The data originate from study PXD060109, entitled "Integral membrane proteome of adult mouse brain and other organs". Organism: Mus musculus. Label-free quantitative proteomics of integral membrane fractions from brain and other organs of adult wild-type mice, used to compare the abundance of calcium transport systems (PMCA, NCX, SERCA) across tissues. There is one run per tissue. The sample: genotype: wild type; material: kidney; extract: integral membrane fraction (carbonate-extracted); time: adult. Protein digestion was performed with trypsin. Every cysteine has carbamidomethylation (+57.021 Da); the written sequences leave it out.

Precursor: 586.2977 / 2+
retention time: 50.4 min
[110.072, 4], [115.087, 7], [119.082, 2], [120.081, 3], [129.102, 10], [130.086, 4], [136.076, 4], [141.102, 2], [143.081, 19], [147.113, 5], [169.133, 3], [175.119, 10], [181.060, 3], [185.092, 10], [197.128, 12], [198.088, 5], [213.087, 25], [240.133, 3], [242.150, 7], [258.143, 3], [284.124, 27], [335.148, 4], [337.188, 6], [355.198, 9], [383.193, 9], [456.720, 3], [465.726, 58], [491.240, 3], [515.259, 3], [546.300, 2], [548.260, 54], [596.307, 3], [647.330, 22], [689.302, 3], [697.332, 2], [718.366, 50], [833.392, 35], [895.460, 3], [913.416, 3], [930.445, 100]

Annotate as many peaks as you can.
y1 +R at 175.119, y2 +C at 335.148, y3 +K[Formyl] at 491.240, y4 +G at 548.260, y5 +V at 647.330, y6 +A at 718.366, y7 +D at 833.392, y8 +P at 930.445, y8 2+ at 465.726, y9 2+ +V at 515.259, b2 +AA at 143.081, b3 +V at 242.150, y8-NH3 at 913.416, y8-H2O 2+ at 456.720, a2 at 115.087, internal VP-CO at 169.133, internal PD-CO at 185.092, internal VP at 197.128, internal PD at 213.087, internal PDA at 284.124, internal AVPD at 383.193, internal PDAVGK[Formyl] at 596.307

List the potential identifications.
#1 AAVPDAVGK[Formyl]CR	0.90

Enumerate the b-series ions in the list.
b2 and b3.

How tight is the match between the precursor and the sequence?
m/z (calc) = 586.2980; error = -0.6 ppm.